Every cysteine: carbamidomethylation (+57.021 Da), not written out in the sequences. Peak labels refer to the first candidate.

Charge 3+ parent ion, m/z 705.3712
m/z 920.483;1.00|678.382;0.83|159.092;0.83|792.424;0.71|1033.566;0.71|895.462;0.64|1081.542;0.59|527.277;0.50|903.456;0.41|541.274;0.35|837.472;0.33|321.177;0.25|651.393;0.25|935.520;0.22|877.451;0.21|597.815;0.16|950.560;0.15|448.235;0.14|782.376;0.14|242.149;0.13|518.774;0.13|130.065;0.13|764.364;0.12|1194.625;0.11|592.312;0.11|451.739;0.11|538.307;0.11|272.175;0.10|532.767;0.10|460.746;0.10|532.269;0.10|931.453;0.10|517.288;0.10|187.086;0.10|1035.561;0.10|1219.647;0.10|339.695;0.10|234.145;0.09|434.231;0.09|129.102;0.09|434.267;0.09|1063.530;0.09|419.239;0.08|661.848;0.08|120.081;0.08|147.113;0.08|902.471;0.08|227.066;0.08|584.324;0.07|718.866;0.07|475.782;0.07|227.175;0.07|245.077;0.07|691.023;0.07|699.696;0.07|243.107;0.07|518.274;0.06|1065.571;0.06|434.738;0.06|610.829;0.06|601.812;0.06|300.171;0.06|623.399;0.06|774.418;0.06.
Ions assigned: 147.113: y1 +K; 234.145: y2 +S; 321.177: y3 +S; 678.382: y6 +PFL; 339.695: y6++; 792.424: y7 +N; 920.483: y8 +Q; 460.746: y8++; 1033.566: y9 +I; 517.288: y9++; 1219.647: y10 +W; 935.520: y16++; 245.077: b2 +ED; 782.376: b7; 895.462: b8 +L; 448.235: b8++; 1081.542: b9 +W; 541.274: b9++; 1194.625: b10 +I; 597.815: b10++; 661.848: b11++ +Q; 718.866: b12++ +N; 129.102: y1-H2O; 774.418: y7-H2O; 902.471: y8-H2O; 903.456: y8-NH3; 451.739: y8-H2O++; 601.812: y10-NH3++; 227.066: b2-H2O; 764.364: b7-H2O; 877.451: b8-H2O; 1063.530: b9-H2O; 532.269: b9-H2O++; 532.767: b9-NH3++; 699.696: p-NH3+++; 242.149: internal IQ; 243.107: internal QN; 272.175: internal LW-CO; 300.171: internal LW; 538.307: internal PRIGN; 651.393: internal PRIGNL; 120.081: Imm-F; 159.092: Imm-W
Call: EDPRIGNLWIQNPFLSSK
Confidence: 99%
Next best: none
Modified residues: none
Molecular formula: C96H148N26O28
Theoretical neutral mass: 2113.0956 Da
Mass error: -1.8 ppm
Share of listed intensity explained: 80%
Bonds covered: 10 of 17
Observed mass: 2113.092 Da
Residues the ladder does not order: E1-D2, P3-N7, P13-L15

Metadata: Fragmentation technique: HCD. No biological sample was used; the peptides were synthesised.